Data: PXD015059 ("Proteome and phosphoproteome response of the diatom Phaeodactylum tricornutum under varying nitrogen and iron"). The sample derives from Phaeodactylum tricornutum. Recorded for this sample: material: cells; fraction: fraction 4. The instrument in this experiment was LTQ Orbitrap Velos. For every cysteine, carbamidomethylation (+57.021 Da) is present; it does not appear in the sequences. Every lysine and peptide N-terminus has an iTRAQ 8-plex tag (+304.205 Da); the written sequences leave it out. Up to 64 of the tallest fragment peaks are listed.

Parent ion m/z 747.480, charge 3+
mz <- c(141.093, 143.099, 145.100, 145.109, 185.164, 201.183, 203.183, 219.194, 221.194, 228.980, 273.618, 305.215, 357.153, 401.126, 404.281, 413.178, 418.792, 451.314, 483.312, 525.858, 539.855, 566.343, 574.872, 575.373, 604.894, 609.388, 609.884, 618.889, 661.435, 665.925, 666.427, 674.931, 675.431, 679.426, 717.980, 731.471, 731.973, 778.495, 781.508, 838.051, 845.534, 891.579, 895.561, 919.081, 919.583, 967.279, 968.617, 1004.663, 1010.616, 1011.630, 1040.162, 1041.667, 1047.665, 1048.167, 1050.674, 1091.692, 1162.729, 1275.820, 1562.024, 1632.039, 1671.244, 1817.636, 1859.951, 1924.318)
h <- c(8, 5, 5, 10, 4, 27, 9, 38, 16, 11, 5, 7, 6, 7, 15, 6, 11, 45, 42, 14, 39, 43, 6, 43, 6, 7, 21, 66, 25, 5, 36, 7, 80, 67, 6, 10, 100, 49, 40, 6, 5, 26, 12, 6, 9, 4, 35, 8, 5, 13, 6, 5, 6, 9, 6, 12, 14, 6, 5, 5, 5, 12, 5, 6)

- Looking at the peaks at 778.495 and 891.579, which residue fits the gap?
  The gap is 113.084, which matches leucine or isoleucine (L/I), residue mass 113.084.

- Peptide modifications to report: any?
  Negative.

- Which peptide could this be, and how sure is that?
  VKEIASLLVLDK (0.99)

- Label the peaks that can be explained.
  whole tag: 305.215
b1: 404.281
b2^2: 418.792
y1: 451.314
b3^2: 483.312
b4^2: 539.855
y2: 566.343
b5^2: 575.373
b6-H2O^2: 609.884
b6^2: 618.889
b7-H2O^2: 666.427
b7^2: 675.431
y3: 679.426
b8^2: 731.973
y4: 778.495
b9^2: 781.508
b10^2: 838.051
y5: 891.579
b11^2: 895.561
y11^2: 919.081
y11^2+i: 919.583
y6: 1004.663
y7: 1091.692
y8: 1162.729
y9: 1275.820

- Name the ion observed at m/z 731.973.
  For m/z 731.973, the assignment is b8^2: the first 8 residues (VKEIASLL), charge 2+.